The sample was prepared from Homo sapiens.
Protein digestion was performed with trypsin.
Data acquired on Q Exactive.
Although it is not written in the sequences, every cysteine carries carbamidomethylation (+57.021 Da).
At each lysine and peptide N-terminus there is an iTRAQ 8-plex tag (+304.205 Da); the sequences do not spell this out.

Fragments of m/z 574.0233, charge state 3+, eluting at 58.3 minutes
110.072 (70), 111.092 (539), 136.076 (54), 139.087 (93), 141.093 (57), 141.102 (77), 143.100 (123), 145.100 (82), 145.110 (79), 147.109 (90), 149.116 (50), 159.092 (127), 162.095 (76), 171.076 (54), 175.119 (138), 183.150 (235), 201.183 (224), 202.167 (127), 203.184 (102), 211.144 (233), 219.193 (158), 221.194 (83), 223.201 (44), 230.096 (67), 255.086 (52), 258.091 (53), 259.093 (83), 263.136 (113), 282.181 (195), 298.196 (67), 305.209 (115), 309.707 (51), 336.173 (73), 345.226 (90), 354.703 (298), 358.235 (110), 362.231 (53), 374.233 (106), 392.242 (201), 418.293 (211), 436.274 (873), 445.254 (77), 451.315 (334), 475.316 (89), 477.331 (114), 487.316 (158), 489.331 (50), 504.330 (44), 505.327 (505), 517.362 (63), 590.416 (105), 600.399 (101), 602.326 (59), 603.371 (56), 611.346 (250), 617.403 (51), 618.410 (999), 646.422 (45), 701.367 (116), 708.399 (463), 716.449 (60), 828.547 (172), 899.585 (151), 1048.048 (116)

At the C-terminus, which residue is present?
Lysine (K).

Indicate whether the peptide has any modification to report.
Nope.

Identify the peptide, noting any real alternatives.
* SIIPLALPCK, 99%

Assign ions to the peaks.
282.18,int. PLA
305.21,intact tag
354.70,y3 2+
392.24,b1
451.32,y1
477.33,a2
487.32,b2-H2O
505.33,b2
590.42,a3
600.40,b3-H2O
611.35,y2
618.41,b3
708.40,y3
828.55,b5
899.59,b6

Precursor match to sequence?
Since the calculated m/z is 574.0266, the error works out to -5.7 ppm.

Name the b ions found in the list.
b1, b2, b3, b5 and b6.